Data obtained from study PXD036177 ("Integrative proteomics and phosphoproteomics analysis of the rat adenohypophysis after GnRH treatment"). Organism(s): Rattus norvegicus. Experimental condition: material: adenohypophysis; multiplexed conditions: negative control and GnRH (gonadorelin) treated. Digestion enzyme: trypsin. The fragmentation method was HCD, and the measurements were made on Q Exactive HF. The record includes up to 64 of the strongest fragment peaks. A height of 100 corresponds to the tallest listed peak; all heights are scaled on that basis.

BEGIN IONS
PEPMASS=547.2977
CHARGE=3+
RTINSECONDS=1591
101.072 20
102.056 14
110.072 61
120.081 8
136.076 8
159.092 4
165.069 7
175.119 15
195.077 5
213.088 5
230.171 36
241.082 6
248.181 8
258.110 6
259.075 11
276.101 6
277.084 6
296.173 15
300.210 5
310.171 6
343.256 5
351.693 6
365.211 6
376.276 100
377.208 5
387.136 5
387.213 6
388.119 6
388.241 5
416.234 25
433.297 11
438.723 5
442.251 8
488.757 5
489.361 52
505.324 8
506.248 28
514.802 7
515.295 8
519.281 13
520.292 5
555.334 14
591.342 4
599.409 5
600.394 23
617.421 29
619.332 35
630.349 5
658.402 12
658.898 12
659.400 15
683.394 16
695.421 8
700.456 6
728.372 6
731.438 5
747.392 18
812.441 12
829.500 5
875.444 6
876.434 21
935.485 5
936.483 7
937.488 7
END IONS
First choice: [TMT6plex]-M[Oxidation]ELQEM[Oxidation]QLK[TMT6plex]
Estimated confidence: 0.50
Could also be: [TMT6plex]-M[Oxidation]EIQEM[Oxidation]QLK[TMT6plex] - 0.50
Ion assignments (top candidate):
m/z 376.276: y1 +K[TMT6plex]
m/z 489.361: y2 +L
m/z 617.421: y3 +Q
m/z 377.208: b1 +[TMT6plex]-M[Oxidation]
m/z 506.248: b2 +E
m/z 619.332: b3 +L
m/z 747.392: b4 +Q
m/z 876.434: b5 +E
m/z 599.409: y3-H2O
m/z 600.394: y3-NH3
m/z 700.456: y4-CH4SO
m/z 829.500: y5-CH4SO
m/z 442.251: b2-CH4SO
m/z 555.334: b3-CH4SO
m/z 683.394: b4-CH4SO
m/z 812.441: b5-CH4SO
m/z 591.342: a3
m/z 101.072: imm(Q)
m/z 102.056: imm(E)
m/z 230.171: cleaved tag